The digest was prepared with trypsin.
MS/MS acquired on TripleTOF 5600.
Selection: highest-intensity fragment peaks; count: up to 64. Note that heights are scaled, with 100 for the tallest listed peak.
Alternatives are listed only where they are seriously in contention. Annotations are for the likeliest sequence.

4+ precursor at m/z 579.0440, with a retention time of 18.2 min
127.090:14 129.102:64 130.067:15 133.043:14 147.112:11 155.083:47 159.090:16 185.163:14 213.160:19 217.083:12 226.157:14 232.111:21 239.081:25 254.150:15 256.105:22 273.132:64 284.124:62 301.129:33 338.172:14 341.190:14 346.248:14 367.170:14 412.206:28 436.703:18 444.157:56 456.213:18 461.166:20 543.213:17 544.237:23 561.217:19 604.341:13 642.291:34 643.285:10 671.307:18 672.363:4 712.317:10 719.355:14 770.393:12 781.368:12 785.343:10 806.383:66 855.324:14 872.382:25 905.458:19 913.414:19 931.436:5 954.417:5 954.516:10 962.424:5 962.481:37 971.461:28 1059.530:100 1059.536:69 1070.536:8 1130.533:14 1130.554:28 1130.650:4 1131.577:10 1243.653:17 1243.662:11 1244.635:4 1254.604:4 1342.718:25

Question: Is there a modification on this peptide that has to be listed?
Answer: Yes, list carbamidomethylation on C7.

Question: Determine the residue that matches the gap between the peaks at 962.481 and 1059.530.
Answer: Delta = 97.049; match: proline (P) (residue mass 97.053).

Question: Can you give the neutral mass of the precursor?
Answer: M = (m/z − 1.00728) × 4 = 2312.147 Da.

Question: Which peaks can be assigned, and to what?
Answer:
  129.102 y1-H2O
  133.043 imm C(cam)
  147.112 y1
  159.090 imm W
  254.150 int. PGV
  273.132 a2
  284.124 int. PGE
  301.129 b2
  346.248 y3
  412.206 b3-NH3
  444.157 int. PGEC[Carbamidomethyl]
  604.341 y5
  642.291 int. PGEC[Carbamidomethyl]VV
  719.355 y6
  806.383 y7
  872.382 b7
  905.458 y8
  954.417 b8-NH3
  962.481 y9
  1059.530 y10
  1130.554 y11
  1243.653 y12
  1342.718 y13

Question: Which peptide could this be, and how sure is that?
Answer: NWKPGEC[Carbamidomethyl]VVIAPGVSDEEAKK
Certainty: 99%

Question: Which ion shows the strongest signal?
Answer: The peak at m/z 1059.530 is assigned to y10, which represents the last 10 residues (PGVSDEEAKK), charge 1+.

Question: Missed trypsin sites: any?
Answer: Missed after K20; count 1.